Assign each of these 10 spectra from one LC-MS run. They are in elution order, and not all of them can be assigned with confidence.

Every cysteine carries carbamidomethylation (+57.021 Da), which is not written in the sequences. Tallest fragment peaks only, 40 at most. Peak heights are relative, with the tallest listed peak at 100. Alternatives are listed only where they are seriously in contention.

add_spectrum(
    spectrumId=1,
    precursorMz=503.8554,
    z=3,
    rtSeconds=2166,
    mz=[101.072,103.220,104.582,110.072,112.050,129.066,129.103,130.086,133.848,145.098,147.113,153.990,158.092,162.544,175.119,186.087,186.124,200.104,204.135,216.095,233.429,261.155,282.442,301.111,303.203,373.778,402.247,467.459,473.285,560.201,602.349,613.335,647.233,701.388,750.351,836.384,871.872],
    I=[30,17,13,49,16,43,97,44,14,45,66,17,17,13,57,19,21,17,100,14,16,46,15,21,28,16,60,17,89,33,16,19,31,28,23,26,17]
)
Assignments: no assignments
Peptide call: unknown
Observed mass: 1508.544 Da

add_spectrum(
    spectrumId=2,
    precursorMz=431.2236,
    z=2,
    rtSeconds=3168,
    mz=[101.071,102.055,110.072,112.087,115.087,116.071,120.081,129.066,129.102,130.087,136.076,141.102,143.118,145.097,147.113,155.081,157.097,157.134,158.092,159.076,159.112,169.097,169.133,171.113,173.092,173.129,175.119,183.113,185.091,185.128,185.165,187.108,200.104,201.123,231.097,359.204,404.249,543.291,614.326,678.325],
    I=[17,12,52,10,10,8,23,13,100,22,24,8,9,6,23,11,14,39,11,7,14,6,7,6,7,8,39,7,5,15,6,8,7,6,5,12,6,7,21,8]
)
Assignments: no assignments
Peptide call: not identified
Observed mass: 860.433 Da

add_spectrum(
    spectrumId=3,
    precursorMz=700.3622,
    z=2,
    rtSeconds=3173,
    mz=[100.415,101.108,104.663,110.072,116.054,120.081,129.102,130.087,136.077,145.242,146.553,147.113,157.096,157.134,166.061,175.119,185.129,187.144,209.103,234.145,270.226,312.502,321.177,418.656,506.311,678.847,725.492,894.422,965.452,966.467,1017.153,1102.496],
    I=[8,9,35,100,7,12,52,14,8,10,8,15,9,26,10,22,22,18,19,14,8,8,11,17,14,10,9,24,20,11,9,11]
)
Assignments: no assignments
Peptide call: not identified
Observed mass: 1398.710 Da

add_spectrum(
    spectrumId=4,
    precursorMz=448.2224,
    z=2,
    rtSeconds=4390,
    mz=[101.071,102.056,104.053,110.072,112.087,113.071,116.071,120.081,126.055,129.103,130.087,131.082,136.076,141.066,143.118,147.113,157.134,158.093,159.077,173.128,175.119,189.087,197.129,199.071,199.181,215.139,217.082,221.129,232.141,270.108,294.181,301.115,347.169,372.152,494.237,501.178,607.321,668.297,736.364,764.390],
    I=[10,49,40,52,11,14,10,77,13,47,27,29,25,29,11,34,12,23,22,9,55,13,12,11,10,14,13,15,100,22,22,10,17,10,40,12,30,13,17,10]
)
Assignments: 232.141 y2, 120.081 Imm-F, 175.119 y1, 102.056 Imm-E, 494.237 y4, 607.321 y5, 141.066 b2-H2O, 131.082 a2, 158.093 y1-NH3, 159.077 b2, 270.108 b3-H2O, 347.169 y3, 736.364 y6, 217.082 internal-SE, 189.087 internal-SE-CO, 199.071 internal-SE-H2O, 112.087 Imm-R-NH3
Peptide call: ASELFDGR selected as M+1
Estimated probability: 90%
Formula: C38H59N11O14
Explained intensity: 56%
Observed mass: 894.430 Da (M+1 peak)

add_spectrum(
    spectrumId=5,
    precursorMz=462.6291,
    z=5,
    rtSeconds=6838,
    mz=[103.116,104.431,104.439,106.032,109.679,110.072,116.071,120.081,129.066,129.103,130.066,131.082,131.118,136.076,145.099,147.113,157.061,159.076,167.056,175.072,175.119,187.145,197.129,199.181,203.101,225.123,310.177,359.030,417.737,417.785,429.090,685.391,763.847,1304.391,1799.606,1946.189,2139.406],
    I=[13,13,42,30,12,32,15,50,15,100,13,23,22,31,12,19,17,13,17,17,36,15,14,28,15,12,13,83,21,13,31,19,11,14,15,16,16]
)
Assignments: no assignments
Peptide call: none found
Observed mass: 2308.109 Da

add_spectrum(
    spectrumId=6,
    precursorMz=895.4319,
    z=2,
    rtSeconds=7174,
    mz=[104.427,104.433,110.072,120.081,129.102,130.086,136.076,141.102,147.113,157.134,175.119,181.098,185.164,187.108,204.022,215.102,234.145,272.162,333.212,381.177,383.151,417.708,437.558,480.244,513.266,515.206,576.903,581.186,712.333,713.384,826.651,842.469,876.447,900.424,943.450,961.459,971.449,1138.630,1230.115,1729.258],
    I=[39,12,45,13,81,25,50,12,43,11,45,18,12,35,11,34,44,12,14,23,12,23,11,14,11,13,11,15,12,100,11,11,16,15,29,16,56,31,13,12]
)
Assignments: no assignments
Peptide call: unidentified
Observed mass: 1788.849 Da

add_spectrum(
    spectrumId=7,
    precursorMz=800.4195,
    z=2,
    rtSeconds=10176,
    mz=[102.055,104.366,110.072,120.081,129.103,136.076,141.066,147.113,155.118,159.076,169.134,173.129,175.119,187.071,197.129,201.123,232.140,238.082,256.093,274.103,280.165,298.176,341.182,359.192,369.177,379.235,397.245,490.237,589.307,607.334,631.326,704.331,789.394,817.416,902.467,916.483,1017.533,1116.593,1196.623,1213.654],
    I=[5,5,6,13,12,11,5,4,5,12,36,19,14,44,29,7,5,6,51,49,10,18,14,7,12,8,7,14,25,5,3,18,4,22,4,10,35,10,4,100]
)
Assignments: no assignments
Peptide call: unknown
Observed mass: 1598.824 Da

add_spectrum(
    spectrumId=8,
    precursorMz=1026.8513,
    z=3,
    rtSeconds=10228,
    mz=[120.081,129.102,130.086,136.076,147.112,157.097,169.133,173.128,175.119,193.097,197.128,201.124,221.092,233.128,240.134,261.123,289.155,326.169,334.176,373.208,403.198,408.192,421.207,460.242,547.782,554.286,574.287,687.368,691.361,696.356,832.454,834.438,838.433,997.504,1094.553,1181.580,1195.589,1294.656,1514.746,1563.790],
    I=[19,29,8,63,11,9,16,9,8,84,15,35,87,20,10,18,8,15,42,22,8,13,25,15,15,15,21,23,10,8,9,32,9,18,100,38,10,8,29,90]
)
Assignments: no assignments
Peptide call: none found
Observed mass: 3077.532 Da

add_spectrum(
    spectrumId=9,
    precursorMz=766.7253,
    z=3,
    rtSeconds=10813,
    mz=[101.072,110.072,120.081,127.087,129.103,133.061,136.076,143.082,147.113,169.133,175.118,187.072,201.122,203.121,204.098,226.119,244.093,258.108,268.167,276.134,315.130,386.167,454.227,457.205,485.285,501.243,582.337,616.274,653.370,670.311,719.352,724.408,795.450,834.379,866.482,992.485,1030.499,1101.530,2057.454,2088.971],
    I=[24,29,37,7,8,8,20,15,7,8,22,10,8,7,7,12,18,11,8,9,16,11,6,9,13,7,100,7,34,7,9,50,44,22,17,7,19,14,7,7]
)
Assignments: no assignments
Peptide call: none found
Observed mass: 2297.154 Da

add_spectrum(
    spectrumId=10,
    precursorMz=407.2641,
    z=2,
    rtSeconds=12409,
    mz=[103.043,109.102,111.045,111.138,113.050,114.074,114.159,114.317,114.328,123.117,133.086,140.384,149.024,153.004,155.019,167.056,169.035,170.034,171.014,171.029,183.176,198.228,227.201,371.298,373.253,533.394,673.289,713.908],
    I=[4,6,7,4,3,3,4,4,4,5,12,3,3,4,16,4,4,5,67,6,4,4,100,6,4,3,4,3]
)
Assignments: 373.253 y3
Peptide call: AGRRVVR
Estimated probability: 30%
Observed mass: 812.514 Da

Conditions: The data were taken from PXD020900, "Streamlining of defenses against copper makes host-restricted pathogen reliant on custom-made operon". Species sampled: Bordetella bronchiseptica. Recorded for this sample: material: cells; medium: Stainer-Scholte medium. Digestion of the proteins employed trypsin. Instrument used: Q Exactive.